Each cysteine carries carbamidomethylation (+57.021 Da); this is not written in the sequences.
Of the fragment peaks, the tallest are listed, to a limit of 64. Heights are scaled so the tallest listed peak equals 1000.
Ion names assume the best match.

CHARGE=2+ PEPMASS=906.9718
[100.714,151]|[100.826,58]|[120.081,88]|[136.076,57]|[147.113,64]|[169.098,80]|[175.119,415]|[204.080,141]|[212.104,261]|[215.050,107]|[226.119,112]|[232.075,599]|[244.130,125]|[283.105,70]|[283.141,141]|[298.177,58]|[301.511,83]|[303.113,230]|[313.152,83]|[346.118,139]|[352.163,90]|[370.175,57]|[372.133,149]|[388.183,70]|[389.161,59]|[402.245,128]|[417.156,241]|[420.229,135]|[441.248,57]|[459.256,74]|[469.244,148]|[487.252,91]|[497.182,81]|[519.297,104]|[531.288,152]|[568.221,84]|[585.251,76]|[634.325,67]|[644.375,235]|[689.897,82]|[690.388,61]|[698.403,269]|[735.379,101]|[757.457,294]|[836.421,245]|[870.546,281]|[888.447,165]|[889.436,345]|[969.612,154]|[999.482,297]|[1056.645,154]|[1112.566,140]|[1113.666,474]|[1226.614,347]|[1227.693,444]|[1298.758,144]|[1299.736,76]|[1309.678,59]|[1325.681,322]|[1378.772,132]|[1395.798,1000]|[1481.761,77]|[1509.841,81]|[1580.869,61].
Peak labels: [(169.098, "internal-PA"), (175.119, "y1"), (204.080, "a2"), (212.104, "internal-NP"), (226.119, "internal-GSV-H2O"), (232.075, "b2"), (244.130, "internal-GSV"), (283.141, "internal-ANP"), (303.113, "b3"), (346.118, "internal-CAN"), (389.161, "a4"), (402.245, "y3"), (417.156, "b4"), (497.182, "b5-NH3"), (531.288, "y4"), (568.221, "b6-NH3"), (585.251, "b6"), (644.375, "y5"), (689.897, "y13-NH3++"), (698.403, "y13++"), (757.457, "y6"), (870.546, "y7"), (969.612, "y8"), (1056.645, "y9"), (1113.666, "y10"), (1298.758, "y12"), (1378.772, "y13-NH3"), (1395.798, "y13"), (1509.841, "y14"), (1580.869, "y15")]
Proposed peptide: ACANPANGSVILLENLR selected as M+1 - highly likely
Mods: only the fixed ones
Formula: C76H130N24O25S
Intensity explained: 59%
Cleavages seen: 14 of 16
Order taken from the database: A1-C2, N15-L16

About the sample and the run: Sample conditions: organism: Gallus gallus; fraction: high-pH fraction 7. Digested with trypsin. Fragmentation: HCD; instrument: Q Exactive.